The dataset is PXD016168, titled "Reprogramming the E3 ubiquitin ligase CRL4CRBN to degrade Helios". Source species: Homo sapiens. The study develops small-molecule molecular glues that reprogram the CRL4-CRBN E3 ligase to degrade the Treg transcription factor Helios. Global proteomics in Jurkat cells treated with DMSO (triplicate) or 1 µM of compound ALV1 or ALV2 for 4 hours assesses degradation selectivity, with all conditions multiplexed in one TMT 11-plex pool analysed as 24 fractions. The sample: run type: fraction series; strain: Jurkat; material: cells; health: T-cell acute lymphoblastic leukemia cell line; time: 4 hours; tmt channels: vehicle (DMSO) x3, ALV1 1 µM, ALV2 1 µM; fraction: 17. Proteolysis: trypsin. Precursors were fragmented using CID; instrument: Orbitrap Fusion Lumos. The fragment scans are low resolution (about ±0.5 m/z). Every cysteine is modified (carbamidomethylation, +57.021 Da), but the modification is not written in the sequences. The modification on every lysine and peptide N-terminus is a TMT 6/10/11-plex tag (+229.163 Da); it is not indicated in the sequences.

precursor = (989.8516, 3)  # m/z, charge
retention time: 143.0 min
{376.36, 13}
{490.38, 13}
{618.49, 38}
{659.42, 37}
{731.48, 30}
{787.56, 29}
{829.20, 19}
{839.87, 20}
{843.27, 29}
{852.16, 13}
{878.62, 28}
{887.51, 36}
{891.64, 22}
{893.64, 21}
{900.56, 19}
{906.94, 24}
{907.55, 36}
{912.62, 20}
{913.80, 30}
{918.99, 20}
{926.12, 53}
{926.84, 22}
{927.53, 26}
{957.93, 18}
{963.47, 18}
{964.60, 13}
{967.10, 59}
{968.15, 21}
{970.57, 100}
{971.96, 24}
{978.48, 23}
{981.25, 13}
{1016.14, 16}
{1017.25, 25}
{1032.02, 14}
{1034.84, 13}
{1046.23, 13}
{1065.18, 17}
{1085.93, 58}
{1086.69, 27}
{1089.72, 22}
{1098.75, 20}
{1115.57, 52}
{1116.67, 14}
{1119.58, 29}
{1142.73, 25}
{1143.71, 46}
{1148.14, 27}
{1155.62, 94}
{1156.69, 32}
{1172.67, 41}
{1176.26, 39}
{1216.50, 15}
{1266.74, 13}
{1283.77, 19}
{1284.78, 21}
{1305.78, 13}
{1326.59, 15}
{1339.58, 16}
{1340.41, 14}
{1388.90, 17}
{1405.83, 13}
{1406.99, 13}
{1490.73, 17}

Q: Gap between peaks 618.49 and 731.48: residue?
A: The separation is 112.99, consistent with leucine or isoleucine (L/I) at residue mass 113.08.

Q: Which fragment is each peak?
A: y1+ (376.36), y2+ (490.38), y4+ (618.49), y5+ (731.48), y6+ (878.62), y9+ (1155.62), y10+ (1283.77), y15++ (913.80), y16++ (978.48), y17++ (1034.84), y22++ (1326.59), b4+ (659.42), b6+ (900.56), b8+ (1142.73), b9+ (1305.78), b11+ (1490.73), b13++ (843.27), b14++ (906.94), y10-NH3+ (1266.74), y18-H2O++ (1089.72), y8+ or y18++ (1098.75), y9+ 13C (1156.69)

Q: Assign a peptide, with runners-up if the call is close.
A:
- SNLDLQLEYGQGHQGGYFLGANK - 0.99

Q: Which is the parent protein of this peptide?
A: Mitogen-activated protein kinase kinase kinase kinase 3 (MAP4K3, Q8IVH8), residues 371 to 393.

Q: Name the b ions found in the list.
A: b4, b6, b8, b9, b11, b13 and b14.